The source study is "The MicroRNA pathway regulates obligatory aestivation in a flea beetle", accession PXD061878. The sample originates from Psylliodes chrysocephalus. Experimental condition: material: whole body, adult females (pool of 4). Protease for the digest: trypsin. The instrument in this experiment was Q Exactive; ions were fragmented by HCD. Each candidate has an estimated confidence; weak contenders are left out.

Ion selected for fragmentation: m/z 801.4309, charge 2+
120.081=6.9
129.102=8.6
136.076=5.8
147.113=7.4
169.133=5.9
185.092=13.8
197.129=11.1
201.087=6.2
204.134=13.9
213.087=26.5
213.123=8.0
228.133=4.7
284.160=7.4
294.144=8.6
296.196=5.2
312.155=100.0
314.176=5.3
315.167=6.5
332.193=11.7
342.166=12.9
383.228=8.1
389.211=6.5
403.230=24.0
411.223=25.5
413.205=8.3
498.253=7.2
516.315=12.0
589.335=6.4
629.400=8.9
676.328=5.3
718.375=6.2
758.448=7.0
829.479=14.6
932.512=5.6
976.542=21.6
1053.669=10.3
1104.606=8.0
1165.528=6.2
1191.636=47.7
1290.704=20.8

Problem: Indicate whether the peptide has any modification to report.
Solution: No, none to report.

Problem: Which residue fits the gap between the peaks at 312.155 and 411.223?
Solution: Gap: 99.068 | Match: valine (V) | Residue mass: 99.068

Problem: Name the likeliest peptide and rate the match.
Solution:
1) DPVVSQFAELLAQGK, probability 99%

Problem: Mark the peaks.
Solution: b(3) (312.155), y(11) (1191.636), b(2) (213.087), b(4) (411.223), y(4) (403.230), y(9) (976.542), y(12) (1290.704), y(8) (829.479), y(2) (204.134), a(2) (185.092), y(5) (516.315), y(3) (332.193), int. PV (197.129), y(6) (629.400), b(3)-H2O (294.144), y(1)-H2O (129.102), a(4) (383.228), y(10) (1104.606), y(1) (147.113), a(3) (284.160), b(5) (498.253), y(7) (758.448), F immonium (120.081), y(3)-NH3 (315.167), int. AE (201.087), int. PV-CO (169.133), int. PVV (296.196)

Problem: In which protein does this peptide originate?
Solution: Rieske domain-containing protein (PSYICH_LOCUS3349, A0A9P0CKT7), residues 525 to 539.

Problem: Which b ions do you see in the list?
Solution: b2, b3, b4 and b5.

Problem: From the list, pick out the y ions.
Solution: y1, y2, y3, y4, y5, y6, y7, y8, y9, y10, y11 and y12.